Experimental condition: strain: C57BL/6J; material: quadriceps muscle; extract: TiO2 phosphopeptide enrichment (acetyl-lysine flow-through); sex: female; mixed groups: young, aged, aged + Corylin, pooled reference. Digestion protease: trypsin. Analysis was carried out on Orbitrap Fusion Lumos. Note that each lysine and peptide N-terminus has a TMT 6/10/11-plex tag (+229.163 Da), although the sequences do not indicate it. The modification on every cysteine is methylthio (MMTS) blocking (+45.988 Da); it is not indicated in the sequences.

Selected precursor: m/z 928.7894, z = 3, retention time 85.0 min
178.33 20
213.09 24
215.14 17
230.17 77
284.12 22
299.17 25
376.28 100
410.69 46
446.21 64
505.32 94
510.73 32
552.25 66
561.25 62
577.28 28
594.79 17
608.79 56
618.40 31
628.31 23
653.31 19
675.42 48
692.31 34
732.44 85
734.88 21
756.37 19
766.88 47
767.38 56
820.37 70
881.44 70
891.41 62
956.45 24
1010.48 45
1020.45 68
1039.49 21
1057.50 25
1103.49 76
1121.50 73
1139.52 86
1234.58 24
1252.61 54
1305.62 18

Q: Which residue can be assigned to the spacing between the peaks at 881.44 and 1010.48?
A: That is a gap of 129.04, so it matches glutamate (E) (residue mass 129.04).

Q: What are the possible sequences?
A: M(ox)AEDQAETIANLIEECGGLEK
Posterior probability: 0.99

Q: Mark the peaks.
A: 215.14 = internal-TI; 230.17 = cleaved tag; 299.17 = internal-IAN; 376.28 = y1+; 505.32 = y2+; 577.28 = b3+; 618.40 = y3+; 628.31 = b4-CH4SO+; 675.42 = y4+; 692.31 = b4+; 732.44 = y5+; 756.37 = b5-CH4SO+; 767.38 = y12-NH3++; 820.37 = b5+; 881.44 = y6+; 891.41 = b6+; 956.45 = b7-CH4SO+; 1010.48 = y7+; 1020.45 = b7+; 1057.50 = b8-CH4SO+; 1103.49 = b8-H2O+; 1121.50 = b8+; 1139.52 = y8+; 1234.58 = b9+; 1252.61 = y9+; 1305.62 = b10+